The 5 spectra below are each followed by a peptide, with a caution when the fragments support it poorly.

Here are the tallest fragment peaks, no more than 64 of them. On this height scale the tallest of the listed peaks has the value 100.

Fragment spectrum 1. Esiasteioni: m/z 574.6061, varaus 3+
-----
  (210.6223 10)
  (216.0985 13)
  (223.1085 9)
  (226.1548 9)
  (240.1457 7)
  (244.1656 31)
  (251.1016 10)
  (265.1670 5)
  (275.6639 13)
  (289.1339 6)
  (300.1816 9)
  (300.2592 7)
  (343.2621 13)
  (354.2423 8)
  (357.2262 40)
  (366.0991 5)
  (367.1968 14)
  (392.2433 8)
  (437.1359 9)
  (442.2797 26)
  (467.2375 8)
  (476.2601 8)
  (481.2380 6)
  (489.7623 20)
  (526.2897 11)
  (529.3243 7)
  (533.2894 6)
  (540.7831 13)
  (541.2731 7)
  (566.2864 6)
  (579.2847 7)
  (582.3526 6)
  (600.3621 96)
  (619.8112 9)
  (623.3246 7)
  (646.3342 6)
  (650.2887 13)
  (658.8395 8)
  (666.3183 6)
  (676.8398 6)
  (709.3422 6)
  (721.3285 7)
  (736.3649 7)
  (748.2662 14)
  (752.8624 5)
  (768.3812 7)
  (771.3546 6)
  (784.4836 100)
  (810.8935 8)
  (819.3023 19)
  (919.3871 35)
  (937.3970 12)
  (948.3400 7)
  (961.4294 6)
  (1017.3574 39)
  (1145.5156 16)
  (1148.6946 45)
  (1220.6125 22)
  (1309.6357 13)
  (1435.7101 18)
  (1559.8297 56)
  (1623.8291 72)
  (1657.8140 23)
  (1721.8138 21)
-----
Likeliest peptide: RRPS(ph)ALEADSPM(ox)APK
How sure: 90%
Modified residues: phosphorylation on S4 and oxidation on M12
Calculated mass: 1720.7968 Da
Precursor error: -0.2 ppm
Peak annotations:
-----
  (210.6223 10) <?>
  (216.0985 13) <?>
  (223.1085 9) <y4-NH3^2>
  (226.1548 9) <y2-H2O>
  (240.1457 7) <b4-H3PO4^2>
  (244.1656 31) <y2>
  (251.1016 10) <?>
  (265.1670 5) <?>
  (275.6639 13) <b5-H3PO4^2>
  (289.1339 6) <b4^2>
  (300.1816 9) <?>
  (300.2592 7) <?>
  (343.2621 13) <?>
  (354.2423 8) <?>
  (357.2262 40) <?>
  (366.0991 5) <?>
  (367.1968 14) <?>
  (392.2433 8) <?>
  (437.1359 9) <?>
  (442.2797 26) <?>
  (467.2375 8) <?>
  (476.2601 8) <?>
  (481.2380 6) <b8^2>
  (489.7623 20) <b9-H3PO4^2>
  (526.2897 11) <?>
  (529.3243 7) <?>
  (533.2894 6) <?>
  (540.7831 13) <?>
  (541.2731 7) <?>
  (566.2864 6) <?>
  (579.2847 7) <?>
  (582.3526 6) <?>
  (600.3621 96) <?>
  (619.8112 9) <?>
  (623.3246 7) <?>
  (646.3342 6) <?>
  (650.2887 13) <?>
  (658.8395 8) <?>
  (666.3183 6) <?>
  (676.8398 6) <?>
  (709.3422 6) <?>
  (721.3285 7) <?>
  (736.3649 7) <?>
  (748.2662 14) <?>
  (752.8624 5) <?>
  (768.3812 7) <?>
  (771.3546 6) <?>
  (784.4836 100) <?>
  (810.8935 8) <?>
  (819.3023 19) <?>
  (919.3871 35) <?>
  (937.3970 12) <?>
  (948.3400 7) <?>
  (961.4294 6) <y9>
  (1017.3574 39) <?>
  (1145.5156 16) <b10-H2O>
  (1148.6946 45) <?>
  (1220.6125 22) <?>
  (1309.6357 13) <b12-H3PO4>
  (1435.7101 18) <?>
  (1559.8297 56) <?>
  (1623.8291 72) <?>
  (1657.8140 23) <?>
  (1721.8138 21) <prec>
-----

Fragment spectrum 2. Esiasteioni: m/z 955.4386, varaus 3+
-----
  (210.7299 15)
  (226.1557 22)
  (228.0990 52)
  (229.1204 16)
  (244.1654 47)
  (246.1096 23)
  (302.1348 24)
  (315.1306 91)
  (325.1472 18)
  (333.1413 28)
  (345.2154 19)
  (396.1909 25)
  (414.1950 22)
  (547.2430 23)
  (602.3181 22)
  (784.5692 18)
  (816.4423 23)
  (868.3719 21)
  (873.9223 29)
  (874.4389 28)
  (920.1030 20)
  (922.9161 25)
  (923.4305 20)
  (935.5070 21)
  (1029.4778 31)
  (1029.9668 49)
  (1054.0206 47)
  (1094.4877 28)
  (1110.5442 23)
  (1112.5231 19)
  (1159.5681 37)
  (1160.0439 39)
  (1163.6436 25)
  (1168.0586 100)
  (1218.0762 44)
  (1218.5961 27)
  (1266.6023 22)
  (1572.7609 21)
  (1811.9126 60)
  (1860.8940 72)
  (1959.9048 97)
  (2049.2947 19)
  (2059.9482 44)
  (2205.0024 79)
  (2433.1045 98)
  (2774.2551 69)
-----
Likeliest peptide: SSASVDLFVDSSDSHS(ph)PLHLTEQTPK
How sure: 60%
Alternative assignments: SSASVDLFVDSSDS(ph)HSPLHLTEQTPK [15%]; SSASVDLFVDSS(ph)DSHSPLHLTEQTPK [10%]; SSASVDLFVDS(ph)SDSHSPLHLTEQTPK [5%]
The peaks do not settle the modification site.
Peak annotations (best match):
-----
  (210.7299 15) <?>
  (226.1557 22) <y2-H2O>
  (228.0990 52) <b3-H2O>
  (229.1204 16) <int(DL)>
  (244.1654 47) <y2>
  (246.1096 23) <b3>
  (302.1348 24) <int(SVD)>
  (315.1306 91) <b4-H2O>
  (325.1472 18) <?>
  (333.1413 28) <b4>
  (345.2154 19) <y3>
  (396.1909 25) <?>
  (414.1950 22) <b5-H2O>
  (547.2430 23) <b6>
  (602.3181 22) <y5>
  (784.5692 18) <?>
  (816.4423 23) <y7>
  (868.3719 21) <?>
  (873.9223 29) <?>
  (874.4389 28) <?>
  (920.1030 20) <?>
  (922.9161 25) <?>
  (923.4305 20) <?>
  (935.5070 21) <y8-H2O>
  (1029.4778 31) <y18^2>
  (1029.9668 49) <?>
  (1054.0206 47) <y19-H3PO4^2>
  (1094.4877 28) <y19-NH3^2>
  (1110.5442 23) <y20-H3PO4^2>
  (1112.5231 19) <?>
  (1159.5681 37) <?>
  (1160.0439 39) <?>
  (1163.6436 25) <y10>
  (1168.0586 100) <y21-H3PO4^2>
  (1218.0762 44) <?>
  (1218.5961 27) <?>
  (1266.6023 22) <y22^2>
  (1572.7609 21) <?>
  (1811.9126 60) <?>
  (1860.8940 72) <y17-H3PO4>
  (1959.9048 97) <?>
  (2049.2947 19) <?>
  (2059.9482 44) <?>
  (2205.0024 79) <y19>
  (2433.1045 98) <y21>
  (2774.2551 69) <?>
-----

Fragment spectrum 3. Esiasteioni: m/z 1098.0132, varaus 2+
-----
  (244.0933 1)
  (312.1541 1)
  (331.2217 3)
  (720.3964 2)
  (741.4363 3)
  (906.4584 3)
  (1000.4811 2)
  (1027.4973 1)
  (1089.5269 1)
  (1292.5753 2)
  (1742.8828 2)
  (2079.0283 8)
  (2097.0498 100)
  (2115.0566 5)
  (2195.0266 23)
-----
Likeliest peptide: AVDS(ph)SSEEIEVEVPVVDRR
How sure: 65%
Alternative assignments: AVDSSS(ph)EEIEVEVPVVDRR [10%]; AVDSS(ph)SEEIEVEVPVVDRR [10%]
The peaks do not settle the modification site.
Peak annotations (best match):
-----
  (244.0933 1) <?>
  (312.1541 1) <?>
  (331.2217 3) <y2>
  (720.3964 2) <y12^2>
  (741.4363 3) <y6>
  (906.4584 3) <y16-H3PO4^2>
  (1000.4811 2) <?>
  (1027.4973 1) <?>
  (1089.5269 1) <?>
  (1292.5753 2) <?>
  (1742.8828 2) <y15>
  (2079.0283 8) <?>
  (2097.0498 100) <?>
  (2115.0566 5) <?>
  (2195.0266 23) <prec>
-----

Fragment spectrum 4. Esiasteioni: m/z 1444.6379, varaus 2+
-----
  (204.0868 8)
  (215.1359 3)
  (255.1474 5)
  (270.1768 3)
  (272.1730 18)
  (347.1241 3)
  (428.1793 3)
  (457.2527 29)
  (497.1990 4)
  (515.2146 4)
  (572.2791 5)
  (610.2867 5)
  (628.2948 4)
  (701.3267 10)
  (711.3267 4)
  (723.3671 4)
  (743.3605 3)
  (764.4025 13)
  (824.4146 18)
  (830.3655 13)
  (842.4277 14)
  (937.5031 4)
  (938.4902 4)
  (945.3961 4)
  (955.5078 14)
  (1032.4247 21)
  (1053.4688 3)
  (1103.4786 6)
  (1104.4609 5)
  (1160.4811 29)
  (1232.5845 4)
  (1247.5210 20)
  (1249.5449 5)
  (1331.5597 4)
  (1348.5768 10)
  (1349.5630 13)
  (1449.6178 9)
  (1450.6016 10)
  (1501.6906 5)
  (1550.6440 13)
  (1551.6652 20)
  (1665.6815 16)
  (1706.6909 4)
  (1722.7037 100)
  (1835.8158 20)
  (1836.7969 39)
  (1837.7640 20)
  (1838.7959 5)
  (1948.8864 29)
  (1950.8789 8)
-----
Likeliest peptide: LTLS(ph)GSDSVILGDTTTSGASDEEDGQPR
How sure: 30%
Alternative assignments: LTLSGS(ph)DSVILGDTTTSGASDEEDGQPR [30%]; LTLSGSDS(ph)VILGDTTTSGASDEEDGQPR [30%]; LT(ph)LSGSDSVILGDTTTSGASDEEDGQPR [5%]
The peaks do not settle the modification site.
Peak annotations (best match):
-----
  (204.0868 8) <?>
  (215.1359 3) <b2>
  (255.1474 5) <y2-NH3>
  (270.1768 3) <?>
  (272.1730 18) <y2>
  (347.1241 3) <?>
  (428.1793 3) <?>
  (457.2527 29) <y4>
  (497.1990 4) <?>
  (515.2146 4) <?>
  (572.2791 5) <y5>
  (610.2867 5) <?>
  (628.2948 4) <?>
  (701.3267 10) <y6>
  (711.3267 4) <?>
  (723.3671 4) <?>
  (743.3605 3) <b8-H3PO4>
  (764.4025 13) <?>
  (824.4146 18) <?>
  (830.3655 13) <y7>
  (842.4277 14) <b9-H3PO4>
  (937.5031 4) <?>
  (938.4902 4) <?>
  (945.3961 4) <y8>
  (955.5078 14) <b10-H3PO4>
  (1032.4247 21) <y9>
  (1053.4688 3) <b10>
  (1103.4786 6) <y10>
  (1104.4609 5) <?>
  (1160.4811 29) <y11>
  (1232.5845 4) <?>
  (1247.5210 20) <y12>
  (1249.5449 5) <?>
  (1331.5597 4) <y13-NH3>
  (1348.5768 10) <y13>
  (1349.5630 13) <?>
  (1449.6178 9) <y14>
  (1450.6016 10) <?>
  (1501.6906 5) <?>
  (1550.6440 13) <y15>
  (1551.6652 20) <?>
  (1665.6815 16) <y16>
  (1706.6909 4) <?>
  (1722.7037 100) <y17>
  (1835.8158 20) <y18>
  (1836.7969 39) <?>
  (1837.7640 20) <?>
  (1838.7959 5) <?>
  (1948.8864 29) <y19>
  (1950.8789 8) <?>
-----

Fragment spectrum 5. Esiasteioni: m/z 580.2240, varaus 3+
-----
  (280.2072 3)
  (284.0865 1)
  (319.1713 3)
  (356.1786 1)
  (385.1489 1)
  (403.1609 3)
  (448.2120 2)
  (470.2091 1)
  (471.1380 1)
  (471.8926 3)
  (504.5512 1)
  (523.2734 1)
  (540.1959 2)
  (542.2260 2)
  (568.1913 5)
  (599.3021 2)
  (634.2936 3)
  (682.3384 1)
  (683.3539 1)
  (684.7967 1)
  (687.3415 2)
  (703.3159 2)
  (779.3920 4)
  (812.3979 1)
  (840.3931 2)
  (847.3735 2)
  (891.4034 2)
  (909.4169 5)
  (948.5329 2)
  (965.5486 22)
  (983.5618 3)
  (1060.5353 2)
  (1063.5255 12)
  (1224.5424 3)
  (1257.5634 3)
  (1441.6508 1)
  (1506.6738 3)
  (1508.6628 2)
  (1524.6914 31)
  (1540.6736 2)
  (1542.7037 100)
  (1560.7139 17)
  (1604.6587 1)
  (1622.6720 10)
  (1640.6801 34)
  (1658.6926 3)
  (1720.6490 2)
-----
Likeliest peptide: ERAS(ph)REES(ph)WESGR
How sure: 90%
Modified residues: phosphorylation on S4 and phosphorylation on S8
Calculated mass: 1737.6509 Da
Precursor error: -0.4 ppm
Peak annotations:
-----
  (280.2072 3) <?>
  (284.0865 1) <?>
  (319.1713 3) <y3>
  (356.1786 1) <b6-H3PO4^2>
  (385.1489 1) <?>
  (403.1609 3) <?>
  (448.2120 2) <y4>
  (470.2091 1) <?>
  (471.1380 1) <?>
  (471.8926 3) <?>
  (504.5512 1) <?>
  (523.2734 1) <?>
  (540.1959 2) <?>
  (542.2260 2) <?>
  (568.1913 5) <?>
  (599.3021 2) <?>
  (634.2936 3) <y5>
  (682.3384 1) <?>
  (683.3539 1) <?>
  (684.7967 1) <?>
  (687.3415 2) <?>
  (703.3159 2) <y6-H3PO4>
  (779.3920 4) <?>
  (812.3979 1) <?>
  (840.3931 2) <b7-H3PO4>
  (847.3735 2) <?>
  (891.4034 2) <?>
  (909.4169 5) <?>
  (948.5329 2) <?>
  (965.5486 22) <?>
  (983.5618 3) <?>
  (1060.5353 2) <?>
  (1063.5255 12) <?>
  (1224.5424 3) <?>
  (1257.5634 3) <?>
  (1441.6508 1) <?>
  (1506.6738 3) <?>
  (1508.6628 2) <?>
  (1524.6914 31) <?>
  (1540.6736 2) <?>
  (1542.7037 100) <?>
  (1560.7139 17) <?>
  (1604.6587 1) <?>
  (1622.6720 10) <?>
  (1640.6801 34) <?>
  (1658.6926 3) <?>
  (1720.6490 2) <?>
-----

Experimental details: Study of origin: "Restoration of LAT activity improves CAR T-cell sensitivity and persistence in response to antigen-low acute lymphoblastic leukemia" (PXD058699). The biological material was derived from Homo sapiens. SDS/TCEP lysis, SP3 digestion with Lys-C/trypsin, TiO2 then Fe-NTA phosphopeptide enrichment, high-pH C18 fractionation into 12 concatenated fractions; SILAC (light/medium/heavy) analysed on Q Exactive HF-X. Proteins were subjected to digestion with trypsin. Measured on Q Exactive HF-X. Processing: isotope clusters collapsed and converted to charge 1; other peaks left as measured.